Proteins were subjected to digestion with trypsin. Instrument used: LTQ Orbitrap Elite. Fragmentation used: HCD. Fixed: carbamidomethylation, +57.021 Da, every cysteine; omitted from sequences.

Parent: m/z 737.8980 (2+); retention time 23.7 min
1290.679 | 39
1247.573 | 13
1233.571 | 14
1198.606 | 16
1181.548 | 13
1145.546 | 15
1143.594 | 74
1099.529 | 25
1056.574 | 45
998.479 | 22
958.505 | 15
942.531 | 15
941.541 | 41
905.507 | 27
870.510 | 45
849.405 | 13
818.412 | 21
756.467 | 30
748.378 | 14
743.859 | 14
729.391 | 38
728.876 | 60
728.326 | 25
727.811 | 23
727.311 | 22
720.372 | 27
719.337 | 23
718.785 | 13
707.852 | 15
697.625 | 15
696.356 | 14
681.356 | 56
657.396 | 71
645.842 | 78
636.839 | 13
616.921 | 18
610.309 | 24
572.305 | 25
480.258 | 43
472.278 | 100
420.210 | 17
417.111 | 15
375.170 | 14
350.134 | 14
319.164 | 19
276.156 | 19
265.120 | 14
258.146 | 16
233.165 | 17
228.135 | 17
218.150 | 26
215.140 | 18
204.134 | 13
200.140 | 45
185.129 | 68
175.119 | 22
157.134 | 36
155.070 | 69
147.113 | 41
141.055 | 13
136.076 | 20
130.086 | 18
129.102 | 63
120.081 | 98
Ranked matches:
  IAFSDANVGKPVEK 99%
Modified residues: none | Elemental formula: C66H107N17O21 | Calculated monoisotopic mass: 1473.7827 Da | Precursor mass error: -0.9 ppm | Share of listed intensity explained: 56% | Bond coverage: 11 of 13 | Measured neutral mass: 1473.781 Da
Marked peaks: {"120.081": "Imm-F", "129.102": "y1-H2O", "130.086": "y1-NH3", "147.113": "y1", "157.134": "a2", "185.129": "b2", "258.146": "y2-H2O", "276.156": "y2", "350.134": "internal FSD", "472.278": "y4", "572.305": "y11²⁺", "636.839": "y12-H2O²⁺", "645.842": "y12²⁺", "657.396": "y6", "681.356": "y13²⁺", "719.337": "b7", "729.391": "prec-NH3²⁺", "756.467": "y7", "818.412": "b8", "870.510": "y8", "941.541": "y9", "1056.574": "y10", "1143.594": "y11", "1290.679": "y12"}